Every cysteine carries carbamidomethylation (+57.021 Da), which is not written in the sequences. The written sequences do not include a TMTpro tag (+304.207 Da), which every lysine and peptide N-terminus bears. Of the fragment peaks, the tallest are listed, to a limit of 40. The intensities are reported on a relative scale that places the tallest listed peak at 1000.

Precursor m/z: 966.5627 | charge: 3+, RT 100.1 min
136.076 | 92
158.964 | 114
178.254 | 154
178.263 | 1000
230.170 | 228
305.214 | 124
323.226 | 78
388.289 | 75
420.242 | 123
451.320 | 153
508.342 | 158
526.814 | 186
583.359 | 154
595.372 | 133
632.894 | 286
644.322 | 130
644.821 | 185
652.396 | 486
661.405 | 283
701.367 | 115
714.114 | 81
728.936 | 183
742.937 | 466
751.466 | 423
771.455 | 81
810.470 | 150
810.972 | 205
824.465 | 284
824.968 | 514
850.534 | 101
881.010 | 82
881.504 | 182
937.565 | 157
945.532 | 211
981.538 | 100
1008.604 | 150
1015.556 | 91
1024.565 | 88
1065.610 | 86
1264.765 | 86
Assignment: DAKELVGYYIEASVVGSGK - 90%
PTMs: only the fixed ones
Molecular formula: C113[13C]21H216N24[15N]6O39
Mass error: +10.2 ppm
Protein match: Myomesin-1 (Myom1, Q62234)
Protein positions: 744-762
Precursor neutral mass: 2896.666 Da
Order taken from the database: A2-E4
Assignments:
136.076 | 92 immonium Y
158.964 | 114 none
178.254 | 154 none
178.263 | 1000 none
230.170 | 228 none
305.214 | 124 intact tag
323.226 | 78 none
388.289 | 75 none
420.242 | 123 b1
451.320 | 153 y1
508.342 | 158 y2
526.814 | 186 b4++
583.359 | 154 b5++
595.372 | 133 y3
632.894 | 286 b6++
644.322 | 130 none
644.821 | 185 none
652.396 | 486 y4
661.405 | 283 b7++
701.367 | 115 none
714.114 | 81 none
728.936 | 183 none
742.937 | 466 b8++
751.466 | 423 y5
771.455 | 81 none
810.470 | 150 none
810.972 | 205 none
824.465 | 284 b9++
824.968 | 514 b9++ isotope
850.534 | 101 y6
881.010 | 82 b10++
881.504 | 182 none
937.565 | 157 y7
945.532 | 211 b11++
981.538 | 100 none
1008.604 | 150 y8
1015.556 | 91 b13-H2O++
1024.565 | 88 b13++
1065.610 | 86 none
1264.765 | 86 b6

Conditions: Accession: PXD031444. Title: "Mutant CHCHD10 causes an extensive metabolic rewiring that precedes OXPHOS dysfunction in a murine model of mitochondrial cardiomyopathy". Organism(s): Mus musculus. Sample conditions: material: heart. Enzyme used for proteolysis: trypsin. Instrument = Orbitrap Fusion Lumos; fragmentation = HCD.